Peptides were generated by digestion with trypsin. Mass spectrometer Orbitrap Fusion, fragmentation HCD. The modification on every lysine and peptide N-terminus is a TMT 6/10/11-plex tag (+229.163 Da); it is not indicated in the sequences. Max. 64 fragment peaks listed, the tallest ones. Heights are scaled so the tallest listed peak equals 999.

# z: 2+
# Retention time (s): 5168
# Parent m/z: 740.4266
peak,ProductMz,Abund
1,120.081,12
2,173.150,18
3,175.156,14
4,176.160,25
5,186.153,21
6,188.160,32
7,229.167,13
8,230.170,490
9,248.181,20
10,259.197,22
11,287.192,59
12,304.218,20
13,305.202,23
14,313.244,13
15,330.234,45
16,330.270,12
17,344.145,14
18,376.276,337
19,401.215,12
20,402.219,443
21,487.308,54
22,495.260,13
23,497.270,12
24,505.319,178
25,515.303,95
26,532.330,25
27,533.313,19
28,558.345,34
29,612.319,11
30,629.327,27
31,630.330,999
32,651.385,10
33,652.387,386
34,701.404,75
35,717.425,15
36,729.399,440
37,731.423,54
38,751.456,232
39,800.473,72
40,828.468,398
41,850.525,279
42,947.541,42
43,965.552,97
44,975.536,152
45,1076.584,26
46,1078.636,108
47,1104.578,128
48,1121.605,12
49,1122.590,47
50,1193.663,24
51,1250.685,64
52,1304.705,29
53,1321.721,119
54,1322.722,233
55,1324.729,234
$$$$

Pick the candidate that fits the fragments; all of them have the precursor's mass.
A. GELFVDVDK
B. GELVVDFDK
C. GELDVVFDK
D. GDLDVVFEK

D (GDLDVVFEK). Count of matched b and y ions: 4 for A, 4 for B, 4 for C and 16 for D.

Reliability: 0.99
Ions assigned: 120.081 [F immonium], 230.170 [cleaved tag], 259.197 [a1], 287.192 [b1], 344.145 [int(DLD)], 376.276 [y1], 402.219 [b2], 487.308 [a3], 505.319 [y2], 515.303 [b3], 612.319 [b4-H2O], 630.330 [b4], 652.387 [y3], 701.404 [a5], 729.399 [b5], 731.423 [p-H2O^2+], 751.456 [y4], 800.473 [a6], 828.468 [b6], 850.525 [y5], 947.541 [y6-H2O], 965.552 [y6], 975.536 [b7], 1076.584 [a8], 1078.636 [y7], 1104.578 [b8], 1193.663 [y8]